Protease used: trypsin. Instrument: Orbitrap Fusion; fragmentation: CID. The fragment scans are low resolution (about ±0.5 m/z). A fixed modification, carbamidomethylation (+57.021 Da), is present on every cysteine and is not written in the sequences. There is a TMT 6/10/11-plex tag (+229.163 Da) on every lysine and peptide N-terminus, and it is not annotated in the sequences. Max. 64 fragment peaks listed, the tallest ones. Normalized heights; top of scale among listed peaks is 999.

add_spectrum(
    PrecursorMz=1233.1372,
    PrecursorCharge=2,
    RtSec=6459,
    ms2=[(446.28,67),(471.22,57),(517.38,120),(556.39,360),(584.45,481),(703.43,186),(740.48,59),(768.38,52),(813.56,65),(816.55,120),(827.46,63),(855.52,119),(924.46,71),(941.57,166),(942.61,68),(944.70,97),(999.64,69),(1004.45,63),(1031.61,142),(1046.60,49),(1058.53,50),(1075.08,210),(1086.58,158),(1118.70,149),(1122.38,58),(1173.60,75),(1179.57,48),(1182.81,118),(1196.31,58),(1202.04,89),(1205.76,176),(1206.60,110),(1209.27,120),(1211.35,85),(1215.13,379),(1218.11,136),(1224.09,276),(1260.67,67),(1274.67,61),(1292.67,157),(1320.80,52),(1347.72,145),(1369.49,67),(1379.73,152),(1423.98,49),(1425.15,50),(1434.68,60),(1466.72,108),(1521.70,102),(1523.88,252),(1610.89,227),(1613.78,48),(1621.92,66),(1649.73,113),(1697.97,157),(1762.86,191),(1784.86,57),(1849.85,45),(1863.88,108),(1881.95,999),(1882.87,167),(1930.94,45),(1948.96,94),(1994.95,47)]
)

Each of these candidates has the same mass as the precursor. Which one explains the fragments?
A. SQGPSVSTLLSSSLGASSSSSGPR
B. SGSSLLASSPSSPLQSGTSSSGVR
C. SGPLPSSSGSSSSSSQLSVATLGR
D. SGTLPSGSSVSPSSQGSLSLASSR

SGPLPSSSGSSSSSSQLSVATLGR, candidate C.

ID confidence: 0.99
Peak identities:
446.28,y4
471.22,b3
517.38,y5
556.39,a4
584.45,b4
703.43,y7
740.48,a6
768.38,b6
816.55,y8
827.46,a7
855.52,b7
924.46,b8-H2O
941.57,y20^2+
944.70,y9
999.64,b9
1031.61,y10
1046.60,y22^2+
1058.53,a10
1075.08,y23^2+
1086.58,b10
1118.70,y11
1173.60,b11
1205.76,y12
1206.60,y12 isotope
1224.09,precursor-H2O^2+
1260.67,b12
1274.67,y13-H2O
1292.67,y13
1347.72,b13
1379.73,y14
1434.68,b14
1466.72,y15
1521.70,b15
1523.88,y16
1610.89,y17
1621.92,a16
1649.73,b16
1697.97,y18
1762.86,b17
1784.86,y19
1849.85,b18
1863.88,y20-H2O
1881.95,y20
1882.87,y20 isotope
1930.94,b19-H2O
1948.96,b19
1994.95,y21